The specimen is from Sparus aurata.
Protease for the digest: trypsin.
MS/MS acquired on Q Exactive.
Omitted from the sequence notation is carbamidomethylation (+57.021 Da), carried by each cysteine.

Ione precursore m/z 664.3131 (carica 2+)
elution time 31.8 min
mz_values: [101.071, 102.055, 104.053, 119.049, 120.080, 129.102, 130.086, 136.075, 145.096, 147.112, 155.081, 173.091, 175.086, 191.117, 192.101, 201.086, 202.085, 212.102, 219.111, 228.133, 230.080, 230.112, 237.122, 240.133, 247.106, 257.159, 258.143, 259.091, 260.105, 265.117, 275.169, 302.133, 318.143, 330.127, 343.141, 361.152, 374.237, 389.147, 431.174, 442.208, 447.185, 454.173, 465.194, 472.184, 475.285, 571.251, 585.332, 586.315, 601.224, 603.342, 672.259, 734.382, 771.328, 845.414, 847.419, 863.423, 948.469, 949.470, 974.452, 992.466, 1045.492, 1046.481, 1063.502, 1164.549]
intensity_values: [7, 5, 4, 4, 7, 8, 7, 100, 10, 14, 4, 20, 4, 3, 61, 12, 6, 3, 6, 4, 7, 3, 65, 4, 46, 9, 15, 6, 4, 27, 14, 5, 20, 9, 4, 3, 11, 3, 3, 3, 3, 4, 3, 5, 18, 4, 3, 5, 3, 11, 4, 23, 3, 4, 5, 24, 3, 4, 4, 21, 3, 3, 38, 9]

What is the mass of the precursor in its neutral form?
1326.612 Da, where the mass equals 2 times (m/z − 1.00728).

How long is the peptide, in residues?
It has 11 residues.

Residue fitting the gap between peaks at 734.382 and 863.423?
The gap equals 129.041 and corresponds to glutamate (E), which has a residue mass of 129.043.

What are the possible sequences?
1. YTAEEMQTVQK [99%]

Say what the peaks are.
imm Y 136.075
a2 237.122
b2-18 247.106
y9 1063.502
b2 265.117
y7 863.423
y6 734.382
y8 992.466
b3-18 318.143
internal-TA 173.091
y4 475.285
y2-17 258.143
y2 275.169
y1 147.112
internal-AE 201.086
y3 374.237
y5 603.342
internal-TA-28 145.096
y2-18 257.159
y10 1164.549
internal-AEE 330.127
y1-18 129.102
y1-17 130.086
imm Q 101.071
internal-EE 259.091
y5-17 586.315
internal-TAE 302.133
imm E 102.055
internal-MQ 260.105
y7-18 845.414
imm M 104.053
y8-18 974.452
internal-MQT-18 343.141
internal-TA-18 155.081
internal-VQ 228.133
internal-EMQ 389.147
y5-18 585.332
internal-QT-18 212.102
b4-18 447.185
b4 465.194
internal-QT 230.112
y9-17 1046.481
internal-MQT 361.152
internal-TAEE 431.174
y9-18 1045.492

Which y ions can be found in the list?
y1, y2, y3, y4, y5, y6, y7, y8, y9 and y10.

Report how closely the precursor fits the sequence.
The error is -0.7 ppm relative to the theoretical m/z of 664.3136.